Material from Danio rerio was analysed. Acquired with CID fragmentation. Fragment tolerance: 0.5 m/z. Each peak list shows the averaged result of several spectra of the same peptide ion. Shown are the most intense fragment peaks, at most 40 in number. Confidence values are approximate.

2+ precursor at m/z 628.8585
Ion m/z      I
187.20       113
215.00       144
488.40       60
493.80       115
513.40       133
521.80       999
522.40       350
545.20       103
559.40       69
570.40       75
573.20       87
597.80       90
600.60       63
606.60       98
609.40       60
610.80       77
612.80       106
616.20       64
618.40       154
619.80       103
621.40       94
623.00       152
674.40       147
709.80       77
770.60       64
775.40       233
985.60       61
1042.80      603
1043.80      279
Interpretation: TIGPITDADIIK
Confidence: 99%
Not ruled out: -
Formula: C56H97N13O19; Calculated mass: 1255.7024 Da; Explained intensity: 59%; Bond coverage: 6 of 11; Order not fixed by the main ion series: T1-I2, P4-I5, D9-K12
Marked peaks: 488.40 [y4], 559.40 [y5], 674.40 [y6], 775.40 [y7], 985.60 [y9], 1042.80 [y10], 521.80 [y10 2+], 215.00 [b2], 187.20 [a2], 619.80 [prec-H2O 2+], 1043.80 [y10 M+1]